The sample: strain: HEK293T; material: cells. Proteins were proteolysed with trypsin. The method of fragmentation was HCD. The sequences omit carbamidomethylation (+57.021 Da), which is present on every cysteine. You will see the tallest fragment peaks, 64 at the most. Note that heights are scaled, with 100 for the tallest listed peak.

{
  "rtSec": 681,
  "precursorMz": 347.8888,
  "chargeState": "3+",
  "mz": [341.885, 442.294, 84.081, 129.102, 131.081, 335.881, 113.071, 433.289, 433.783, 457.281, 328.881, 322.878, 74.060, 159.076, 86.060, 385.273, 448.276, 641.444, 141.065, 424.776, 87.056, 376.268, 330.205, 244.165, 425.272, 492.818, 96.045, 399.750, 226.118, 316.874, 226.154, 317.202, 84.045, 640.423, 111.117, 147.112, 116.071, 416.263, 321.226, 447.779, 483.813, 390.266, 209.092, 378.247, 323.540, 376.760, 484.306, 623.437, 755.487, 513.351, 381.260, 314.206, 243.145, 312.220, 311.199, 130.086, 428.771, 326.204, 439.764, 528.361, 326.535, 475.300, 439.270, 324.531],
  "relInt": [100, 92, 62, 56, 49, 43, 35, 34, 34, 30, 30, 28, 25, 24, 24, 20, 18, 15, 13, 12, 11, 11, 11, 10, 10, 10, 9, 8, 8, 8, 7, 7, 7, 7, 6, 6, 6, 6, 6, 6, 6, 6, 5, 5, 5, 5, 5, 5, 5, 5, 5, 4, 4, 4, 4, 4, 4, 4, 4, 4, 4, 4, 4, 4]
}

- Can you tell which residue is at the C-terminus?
  K (lysine).

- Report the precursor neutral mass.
  1040.645 Da; that is (m/z − 1.00728) times 3.

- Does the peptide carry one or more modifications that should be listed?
  No, none.

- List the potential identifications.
  GTNKLRKPK
Probability correct: 0.99

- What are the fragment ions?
  74.060: y1^2; 84.081: imm(K-NH3); 87.056: imm(N); 129.102: y1-H2O; 130.086: y1-NH3; 131.081: a2; 141.065: b2-H2O; 147.112: y1; 159.076: b2; 226.154: y2-H2O; 243.145: int(NK); 244.165: y2; 321.226: y5^2; 328.881: y8^3; 341.885: precursor-H2O^3; 376.760: y6-NH3^2; 385.273: y6^2; 399.750: b7^2; 433.783: y7-NH3^2; 439.270: b8-H2O^2; 439.764: b8-NH3^2; 442.294: y7^2; 448.276: b8^2; 483.813: y8-H2O^2; 484.306: y8-NH3^2; 492.818: y8^2; 528.361: y4; 641.444: y5